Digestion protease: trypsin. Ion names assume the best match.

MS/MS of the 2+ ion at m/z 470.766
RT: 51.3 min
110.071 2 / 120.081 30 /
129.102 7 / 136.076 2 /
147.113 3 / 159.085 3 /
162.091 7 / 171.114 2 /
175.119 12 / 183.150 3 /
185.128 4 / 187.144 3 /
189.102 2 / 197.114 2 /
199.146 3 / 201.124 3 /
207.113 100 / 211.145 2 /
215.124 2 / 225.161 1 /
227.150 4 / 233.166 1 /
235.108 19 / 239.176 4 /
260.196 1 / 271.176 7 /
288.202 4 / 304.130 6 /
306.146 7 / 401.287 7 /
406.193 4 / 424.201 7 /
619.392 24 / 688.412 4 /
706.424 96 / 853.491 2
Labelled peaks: y1 +R = 175.119 | y2 +L = 288.202 | y3 +I = 401.287 | y5 +FA = 619.392 | y6 +S = 706.424 | y7 +F = 853.491 | b2 +SF = 235.108 | y2-NH3 = 271.176 | y6-H2O = 688.412 | b3-H2O = 304.130 | a2 = 207.113 | int AI = 185.128 | int SFA = 306.146 | Imm-F = 120.081
Ranked matches:
1. SFSFAILR	high, 99%
Modified residues: none | Formula: C45H69N11O11 | Bonds covered: 6 of 7 | Observed mass: 939.517 Da